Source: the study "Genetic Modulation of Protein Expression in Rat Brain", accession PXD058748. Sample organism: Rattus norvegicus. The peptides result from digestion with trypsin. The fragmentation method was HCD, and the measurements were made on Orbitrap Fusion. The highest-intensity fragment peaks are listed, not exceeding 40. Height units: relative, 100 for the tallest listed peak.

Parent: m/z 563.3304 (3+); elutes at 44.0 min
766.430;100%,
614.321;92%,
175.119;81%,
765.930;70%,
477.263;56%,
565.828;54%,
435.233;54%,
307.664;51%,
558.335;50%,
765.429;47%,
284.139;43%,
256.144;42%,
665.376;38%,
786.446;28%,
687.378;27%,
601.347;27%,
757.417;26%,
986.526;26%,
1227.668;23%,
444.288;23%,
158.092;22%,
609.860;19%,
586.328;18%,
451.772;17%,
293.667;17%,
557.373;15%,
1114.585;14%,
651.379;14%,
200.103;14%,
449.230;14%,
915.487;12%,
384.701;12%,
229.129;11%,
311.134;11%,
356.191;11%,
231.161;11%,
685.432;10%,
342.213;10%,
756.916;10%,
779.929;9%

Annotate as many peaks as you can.
mz,ion
175.119,y1 +R
558.335,y5
687.378,y6 +E
786.446,y7 +V
915.487,y8 +E
986.526,y9 +A
1114.585,y10 +Q
1227.668,y11 +I
231.161,b1 2+ +[TMTpro]-R
451.772,b5 2+
565.828,b7 2+ +VE
601.347,b8 2+ +A
665.376,b9 2+ +Q
158.092,y1-NH3
229.129,y2-NH3
342.213,y3-NH3
557.373,b2-NH3
685.432,b3-NH3

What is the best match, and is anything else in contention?
1. [TMTpro]-RIQAEVEAQLAR, near certain, 99%

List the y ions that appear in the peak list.
y1, y5, y6, y7, y8, y9, y10 and y11.

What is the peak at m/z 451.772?
It is b5 2+ at m/z 451.772: the first 5 residues (RIQAE), charge 2+.

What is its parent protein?
Unconventional myosin-VI (Myo6, A0A8I6ACM8), residues 980 to 991; it is shared, with other genes numbering 1.